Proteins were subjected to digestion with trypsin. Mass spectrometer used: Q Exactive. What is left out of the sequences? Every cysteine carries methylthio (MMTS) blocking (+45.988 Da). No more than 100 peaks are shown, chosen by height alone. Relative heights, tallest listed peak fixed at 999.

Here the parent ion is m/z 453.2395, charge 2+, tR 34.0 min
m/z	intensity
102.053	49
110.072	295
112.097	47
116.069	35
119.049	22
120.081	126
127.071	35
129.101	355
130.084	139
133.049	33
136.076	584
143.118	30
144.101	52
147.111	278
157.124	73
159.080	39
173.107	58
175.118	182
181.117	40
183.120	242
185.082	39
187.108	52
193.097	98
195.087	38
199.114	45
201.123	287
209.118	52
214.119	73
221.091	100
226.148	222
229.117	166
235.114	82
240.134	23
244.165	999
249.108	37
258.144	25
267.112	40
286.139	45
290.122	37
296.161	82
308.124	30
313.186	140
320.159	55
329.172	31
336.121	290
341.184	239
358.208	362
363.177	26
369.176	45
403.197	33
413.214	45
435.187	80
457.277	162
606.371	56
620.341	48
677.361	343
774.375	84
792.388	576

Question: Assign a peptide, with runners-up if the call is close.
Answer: IDGYVNPK [99%]

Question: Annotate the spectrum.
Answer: 147.111 [y1] | 244.165 [y2] | 358.208 [y3] | 457.277 [y4] | 620.341 [y5] | 677.361 [y6] | 792.388 [y7] | 229.117 [b2] | 286.139 [b3] | 129.101 [y1-H2O] | 130.084 [y1-NH3] | 341.184 [y3-NH3] | 774.375 [y7-H2O] | 201.123 [a2] | 258.144 [a3] | 193.097 [GY-CO internal] | 214.119 [VN internal] | 221.091 [GY internal] | 320.159 [GYV internal] | 336.121 [DGY internal] | 435.187 [DGYV internal] | 136.076 [immonium Y]